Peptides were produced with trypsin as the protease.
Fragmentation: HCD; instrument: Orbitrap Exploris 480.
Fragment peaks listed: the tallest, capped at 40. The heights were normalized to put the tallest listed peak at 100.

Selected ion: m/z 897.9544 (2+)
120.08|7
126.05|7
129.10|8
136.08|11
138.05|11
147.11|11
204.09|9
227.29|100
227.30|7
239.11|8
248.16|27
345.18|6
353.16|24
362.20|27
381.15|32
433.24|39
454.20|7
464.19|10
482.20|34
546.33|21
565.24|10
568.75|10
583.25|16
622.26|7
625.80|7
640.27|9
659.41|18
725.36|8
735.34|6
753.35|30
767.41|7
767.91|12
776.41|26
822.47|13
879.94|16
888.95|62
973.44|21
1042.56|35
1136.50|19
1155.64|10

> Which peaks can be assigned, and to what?
- 129.10: y1-H2O
- 136.08: immonium Y
- 147.11: y1
- 239.11: int HT
- 248.16: y2
- 345.18: y3-NH3
- 353.16: a4
- 362.20: y3
- 381.15: b4
- 433.24: y4
- 454.20: a5
- 464.19: b5-H2O
- 482.20: b5
- 546.33: y5
- 565.24: b6-H2O
- 568.75: b11++
- 583.25: b6
- 622.26: b7-H2O
- 640.27: b7
- 659.41: y6
- 725.36: a8
- 735.34: b8-H2O
- 753.35: b8
- 767.41: y14-H2O++
- 767.91: y14-H2O++ M+1
- 776.41: y14++
- 822.47: y7
- 888.95: parent-H2O++
- 973.44: b10
- 1042.56: y9
- 1136.50: b11
- 1155.64: y10

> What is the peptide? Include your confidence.
AGDHTTGLGYYLLANTK
Probability correct: 0.99

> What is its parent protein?
MAM domain-containing protein 2 (MAMDC2, Q7Z304), residues 372 to 388.

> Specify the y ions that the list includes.
y1, y2, y3, y4, y5, y6, y7, y9, y10 and y14.

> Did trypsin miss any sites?
None.

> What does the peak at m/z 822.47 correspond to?
m/z 822.47 is assigned as y7, that is, the last 7 residues (YLLANTK), charge 1+.